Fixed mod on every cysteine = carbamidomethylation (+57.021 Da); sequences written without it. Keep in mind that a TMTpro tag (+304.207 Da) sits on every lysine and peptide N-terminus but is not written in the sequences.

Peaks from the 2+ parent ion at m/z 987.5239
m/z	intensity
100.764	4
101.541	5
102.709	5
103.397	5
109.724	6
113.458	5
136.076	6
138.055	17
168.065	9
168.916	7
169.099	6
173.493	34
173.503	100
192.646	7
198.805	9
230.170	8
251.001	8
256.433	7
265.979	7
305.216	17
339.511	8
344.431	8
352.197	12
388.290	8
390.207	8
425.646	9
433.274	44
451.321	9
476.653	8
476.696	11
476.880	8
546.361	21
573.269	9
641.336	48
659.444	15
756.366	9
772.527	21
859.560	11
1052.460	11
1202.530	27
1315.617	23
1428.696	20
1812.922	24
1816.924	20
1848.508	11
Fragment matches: {"cleaved tag": 305.216, "y3-NH3": 352.197, "b1": 433.274, "b2": 546.361, "y7": 641.336, "b3": 659.444, "y8": 756.366, "b4": 772.527, "b5": 859.560, "y12": 1202.530, "y13": 1315.617, "y14": 1428.696}
Match: QILLSTEEDSGAGPPR (confidence 90%)
Molecular formula: C78[13C]7H141N21[15N]2O30 | Calculated mass: 1973.0390 Da | Error: -2.9 ppm | Explained intensity: 40% | Bond coverage: 7 of 15 | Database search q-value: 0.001 | Protein: Rho guanine nucleotide exchange factor 1 (Arhgef1, Q61210) | Location: 835-850 | Order not fixed by the main ion series: T6-E8, S10-R16

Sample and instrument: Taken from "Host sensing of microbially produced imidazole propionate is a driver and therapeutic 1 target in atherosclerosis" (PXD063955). Organism(s): Mus musculus. The peptides come from proteins digested with trypsin. Spectra from Orbitrap Fusion, fragmentation method HCD.